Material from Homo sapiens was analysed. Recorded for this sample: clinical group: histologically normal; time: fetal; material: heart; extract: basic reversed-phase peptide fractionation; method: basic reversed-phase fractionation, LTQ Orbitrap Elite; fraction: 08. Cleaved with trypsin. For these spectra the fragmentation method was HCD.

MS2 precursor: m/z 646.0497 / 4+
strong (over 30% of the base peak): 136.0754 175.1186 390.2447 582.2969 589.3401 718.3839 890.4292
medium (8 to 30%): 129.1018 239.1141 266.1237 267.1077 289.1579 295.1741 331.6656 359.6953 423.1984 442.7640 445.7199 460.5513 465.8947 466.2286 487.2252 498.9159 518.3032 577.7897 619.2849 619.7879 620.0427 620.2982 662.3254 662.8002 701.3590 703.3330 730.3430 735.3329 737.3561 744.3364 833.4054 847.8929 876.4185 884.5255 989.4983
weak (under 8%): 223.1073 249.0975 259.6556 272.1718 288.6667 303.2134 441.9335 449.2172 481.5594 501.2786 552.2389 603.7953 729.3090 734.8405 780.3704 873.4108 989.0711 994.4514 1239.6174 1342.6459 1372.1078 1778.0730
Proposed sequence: HQGVMVGMGQKDC[Carbamidomethyl]YVGDEAQSKR at M+1 - more likely than not, 75%; HQ[Deamidated]GVMVGMGQKDC[Carbamidomethyl]YVGDEAQSKR - less likely, 10%
Protein match: Beta-actin-like protein 2 (ACTBL2, Q562R1); Organism: Homo sapiens; Measured neutral mass: 2580.170 Da (M+1 peak)
Annotation for the first candidate: Y immonium (136.0754), y1 (175.1186), b2-NH3 (249.0975), y4^2 (259.6556), b2 (266.1237), y5^2 (295.1741), y2 (303.2134), y6^2 (359.6953), y3 (390.2447), y8^2 (445.7199), y4-NH3 (501.2786), y4 (518.3032), y5 (589.3401), y6-NH3 (701.3590), y6 (718.3839), y7 (833.4054), y8-NH3 (873.4108), y8 (890.4292), y9 (989.4983)